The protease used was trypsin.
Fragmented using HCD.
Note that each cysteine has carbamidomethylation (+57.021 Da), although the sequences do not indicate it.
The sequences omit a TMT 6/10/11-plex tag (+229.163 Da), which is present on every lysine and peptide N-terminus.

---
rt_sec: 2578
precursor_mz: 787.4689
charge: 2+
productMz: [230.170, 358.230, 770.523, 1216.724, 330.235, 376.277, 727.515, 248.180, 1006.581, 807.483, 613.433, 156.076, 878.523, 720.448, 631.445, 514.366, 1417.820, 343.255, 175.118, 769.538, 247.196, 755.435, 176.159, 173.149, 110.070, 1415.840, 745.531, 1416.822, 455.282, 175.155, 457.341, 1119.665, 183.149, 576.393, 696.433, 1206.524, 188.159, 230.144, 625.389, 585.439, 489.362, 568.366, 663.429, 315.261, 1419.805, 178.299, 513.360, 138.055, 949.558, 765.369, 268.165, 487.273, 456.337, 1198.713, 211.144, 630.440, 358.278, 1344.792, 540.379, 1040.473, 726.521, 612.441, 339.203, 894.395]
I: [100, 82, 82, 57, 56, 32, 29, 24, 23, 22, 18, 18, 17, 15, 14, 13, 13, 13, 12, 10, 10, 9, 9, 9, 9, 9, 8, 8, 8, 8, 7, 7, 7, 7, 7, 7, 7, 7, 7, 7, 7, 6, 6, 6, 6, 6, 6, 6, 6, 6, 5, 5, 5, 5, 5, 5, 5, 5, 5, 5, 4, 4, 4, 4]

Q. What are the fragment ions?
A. int. PL-CO 183.149 | int. PL 211.144 | whole tag 230.170 | int. PLG 268.165 | a(1) 330.235 | int. PLGA 339.203 | b(1) 358.230 | y(1) 376.277 | b(2) 455.282 | y(2) 489.362 | a(3) 540.379 | b(3) 568.366 | y(3) 576.393 | b(4) 625.389 | y(4) 663.429 | b(5) 696.433 | y(5) 720.448 | y(6) 807.483 | y(7) 878.523 | y(8) 949.558 | y(9) 1006.581 | y(10) 1119.665 | y(11)-H2O 1198.713 | y(11) 1216.724

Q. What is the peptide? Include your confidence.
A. QPLGAASGSSLK (0.99)

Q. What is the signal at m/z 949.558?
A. m/z 949.558: y(8), the last 8 residues (AASGSSLK), charge 1+.

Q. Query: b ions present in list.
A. b1, b2, b3, b4 and b5.

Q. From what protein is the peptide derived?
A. Nuclear receptor coactivator 5 (Ncoa5, Q91W39, Mus musculus), residues 389 to 400.

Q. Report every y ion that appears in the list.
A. y1, y2, y3, y4, y5, y6, y7, y8, y9, y10 and y11.